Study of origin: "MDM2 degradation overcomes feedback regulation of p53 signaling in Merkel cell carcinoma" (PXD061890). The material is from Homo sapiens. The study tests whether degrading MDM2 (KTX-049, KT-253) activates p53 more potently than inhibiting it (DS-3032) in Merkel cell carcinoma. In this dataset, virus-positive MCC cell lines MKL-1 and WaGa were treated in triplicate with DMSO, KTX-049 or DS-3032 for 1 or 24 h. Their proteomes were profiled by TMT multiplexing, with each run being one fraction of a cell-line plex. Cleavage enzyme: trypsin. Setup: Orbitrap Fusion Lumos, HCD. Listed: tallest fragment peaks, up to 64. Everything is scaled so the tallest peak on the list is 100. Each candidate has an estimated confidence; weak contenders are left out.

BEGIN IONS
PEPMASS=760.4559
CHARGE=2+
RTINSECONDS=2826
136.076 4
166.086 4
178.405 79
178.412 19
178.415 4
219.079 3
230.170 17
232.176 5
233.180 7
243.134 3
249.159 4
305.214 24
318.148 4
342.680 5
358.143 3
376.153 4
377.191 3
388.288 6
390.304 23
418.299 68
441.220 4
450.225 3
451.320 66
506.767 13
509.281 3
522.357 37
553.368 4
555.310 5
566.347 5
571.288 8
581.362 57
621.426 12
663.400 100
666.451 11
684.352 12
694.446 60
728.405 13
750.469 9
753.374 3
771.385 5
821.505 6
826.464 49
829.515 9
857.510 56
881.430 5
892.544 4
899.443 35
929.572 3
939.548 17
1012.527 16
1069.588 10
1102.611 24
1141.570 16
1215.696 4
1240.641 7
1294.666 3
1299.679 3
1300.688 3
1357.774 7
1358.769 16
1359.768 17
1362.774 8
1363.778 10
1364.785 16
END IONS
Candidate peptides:
#1 [+304.2071]-IYIYPDK[+304.2071], secure, 99%
Modifications: a TMTpro tag on the N-terminus and a TMTpro tag on K7; Chemical formula: C61[13C]14H116N10[15N]4O18; Calculated mass: 1518.8943 Da; Precursor mass error: +1.9 ppm; Share of listed intensity explained: 56%; Backbone bonds with an ion: 6 of 6; Protein match: E3 ubiquitin-protein ligase HECTD3 (HECTD3, Q5T447); Protein positions: 802-808; Measured neutral mass: 1518.897 Da
Ion assignments: 451.320 -> y1 | 566.347 -> y2 | 663.400 -> y3 | 826.464 -> y4 | 939.548 -> y5 | 1102.611 -> y6 | 418.299 -> b1 | 581.362 -> b2 | 694.446 -> b3 | 857.510 -> b4 | 1069.588 -> b6 | 390.304 -> a1 | 553.368 -> a2 | 666.451 -> a3 | 829.515 -> a4 | 376.153 -> internal-YPD | 136.076 -> imm(Y) | 305.214 -> intact tag
Looks chimeric with: [+304.2071]-SYESQIEVM[+15.9949]AAEVAK[+304.2071], charge 3, m/z 760.41; its peaks: 522.357 -> y2 | 555.310 -> b2 | 621.426 -> y3 | 684.352 -> b3 | 750.469 -> y4 | 771.385 -> b4 | 821.505 -> y5 | 892.544 -> y6 | 899.443 -> b5 | 1012.527 -> b6 | 1141.570 -> b7 | 1240.641 -> b8